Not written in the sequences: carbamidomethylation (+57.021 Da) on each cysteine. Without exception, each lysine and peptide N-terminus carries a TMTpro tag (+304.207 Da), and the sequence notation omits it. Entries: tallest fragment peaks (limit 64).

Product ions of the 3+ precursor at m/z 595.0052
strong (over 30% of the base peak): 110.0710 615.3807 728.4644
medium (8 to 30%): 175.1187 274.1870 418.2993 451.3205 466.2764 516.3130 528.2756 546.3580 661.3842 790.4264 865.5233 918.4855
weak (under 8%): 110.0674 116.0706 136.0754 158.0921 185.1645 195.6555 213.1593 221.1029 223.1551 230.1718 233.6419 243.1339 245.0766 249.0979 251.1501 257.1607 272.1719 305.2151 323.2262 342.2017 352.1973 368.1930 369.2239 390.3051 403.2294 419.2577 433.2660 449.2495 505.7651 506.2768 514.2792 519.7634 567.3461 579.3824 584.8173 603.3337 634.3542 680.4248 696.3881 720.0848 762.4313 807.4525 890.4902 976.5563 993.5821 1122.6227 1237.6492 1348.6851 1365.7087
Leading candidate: IQDEQHLVIEVR (prob. 0.99)
Modifications: only the fixed ones
Precursor error: -1.3 ppm
Share of listed intensity explained: 81%
Bond coverage: 11 of 11
From protein: Ubiquitin carboxyl-terminal hydrolase 32 (USP32, Q8NFA0)
Taxon: Homo sapiens
Peak assignments:
- 110.0710: immonium H
- 158.0921: y1-NH3
- 175.1187: y1
- 185.1645: internal-LV-CO
- 213.1593: internal-LV
- 223.1551: internal-HL-CO
- 243.1339: internal-IE
- 245.0766: internal-DE
- 251.1501: internal-HL
- 257.1607: y2-NH3
- 274.1870: y2
- 305.2151: intact tag
- 342.2017: internal-VIE
- 390.3051: a1
- 403.2294: y3
- 418.2993: b1
- 433.2660: y7++
- 516.3130: y4
- 519.7634: b6-NH3++
- 528.2756: b6++
- 546.3580: b2
- 584.8173: b7++
- 615.3807: y5
- 634.3542: b8++
- 661.3842: b3
- 728.4644: y6
- 762.4313: a4
- 790.4264: b4
- 865.5233: y7
- 890.4902: a5
- 918.4855: b5
- 976.5563: y8-NH3
- 993.5821: y8
- 1122.6227: y9
- 1237.6492: y10
- 1348.6851: y11-NH3
- 1365.7087: y11

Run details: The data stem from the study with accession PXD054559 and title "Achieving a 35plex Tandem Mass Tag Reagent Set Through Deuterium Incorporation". The sample is from Homo sapiens. Recorded for this sample: material: cells. Proteolytic enzyme: trypsin. The technique used to fragment the peptides was HCD.